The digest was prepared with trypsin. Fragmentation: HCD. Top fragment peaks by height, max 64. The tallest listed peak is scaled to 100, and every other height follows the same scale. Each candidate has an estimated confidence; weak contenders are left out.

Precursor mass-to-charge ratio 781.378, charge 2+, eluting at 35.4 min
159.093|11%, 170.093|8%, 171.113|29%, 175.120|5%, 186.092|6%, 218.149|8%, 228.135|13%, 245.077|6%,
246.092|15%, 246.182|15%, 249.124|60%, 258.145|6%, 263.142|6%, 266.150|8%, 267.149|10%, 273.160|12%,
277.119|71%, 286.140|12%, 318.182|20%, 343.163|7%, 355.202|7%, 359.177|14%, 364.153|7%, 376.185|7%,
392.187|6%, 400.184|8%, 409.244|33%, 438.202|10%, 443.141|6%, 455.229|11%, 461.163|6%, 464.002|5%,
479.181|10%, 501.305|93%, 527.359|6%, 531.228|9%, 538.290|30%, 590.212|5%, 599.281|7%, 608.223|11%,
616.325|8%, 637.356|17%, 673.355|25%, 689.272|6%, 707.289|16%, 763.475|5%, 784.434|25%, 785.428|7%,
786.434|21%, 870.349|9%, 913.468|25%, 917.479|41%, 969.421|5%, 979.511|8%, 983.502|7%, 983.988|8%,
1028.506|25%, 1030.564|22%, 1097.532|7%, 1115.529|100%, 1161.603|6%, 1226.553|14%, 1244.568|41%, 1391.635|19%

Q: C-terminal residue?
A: Lysine (K).

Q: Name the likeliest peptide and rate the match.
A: GIFESDEFVEYVK
Confidence: very strong, 99%
Lower-ranked matches: -

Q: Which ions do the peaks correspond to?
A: {"246.18": "y(2) +VK", "409.24": "y(3) +Y", "538.29": "y(4) +E", "637.36": "y(5) +V", "784.43": "y(6) +F", "913.47": "y(7) +E", "1028.51": "y(8) +D", "1115.53": "y(9) +S", "1244.57": "y(10) +E", "1391.64": "y(11) +F", "171.11": "b(2) +GI", "318.18": "b(3) +F", "1097.53": "y(9)-H2O", "1226.55": "y(10)-H2O", "364.15": "internal FES", "376.19": "internal EFV", "479.18": "internal FESD"}
Another precursor seems to contribute: GDINMLMLGDPSVAK, charge 2, m/z 780.89; its peaks: y(2) 218.15, b(3) 286.14, b(4) 400.18, y(5) 501.31, b(5) 531.23, y(7) 673.36, y(8) 786.43, y(9) 917.48, y(10) 1030.56, y(11) 1161.60